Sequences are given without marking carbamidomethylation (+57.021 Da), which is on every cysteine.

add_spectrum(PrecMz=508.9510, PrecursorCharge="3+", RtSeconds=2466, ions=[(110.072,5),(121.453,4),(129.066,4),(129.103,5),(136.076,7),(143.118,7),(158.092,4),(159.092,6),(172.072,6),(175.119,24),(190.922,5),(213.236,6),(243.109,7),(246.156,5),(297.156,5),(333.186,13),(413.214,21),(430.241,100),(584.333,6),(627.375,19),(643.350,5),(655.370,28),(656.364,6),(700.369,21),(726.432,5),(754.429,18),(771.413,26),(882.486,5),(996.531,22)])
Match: IRWQAVAGNVPSAR (high)
Modifications: none
Molecular formula: C67H109N23O18
Error: -0.6 ppm
Intensity explained: 86%
Bond coverage: 10 of 13
Peak assignments: 129.066 is int. AG | 158.092 is y1-NH3+ | 159.092 is imm W | 172.072 is int. GN | 175.119 is y1+ | 243.109 is int. AGN | 246.156 is y2+ | 333.186 is y3+ | 413.214 is y4-NH3+ | 430.241 is y4+ | 584.333 is b4+ | 627.375 is a5+ | 643.350 is y6+ | 655.370 is b5+ | 700.369 is y7+ | 754.429 is b6+ | 771.413 is y8+ | 882.486 is b8+ | 996.531 is b9+

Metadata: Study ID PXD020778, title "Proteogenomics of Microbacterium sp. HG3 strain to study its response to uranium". The origin of the sample is Microbacterium sp. Sample conditions: strain: HG3. Digest: trypsin. The measurements were made on Q Exactive HF.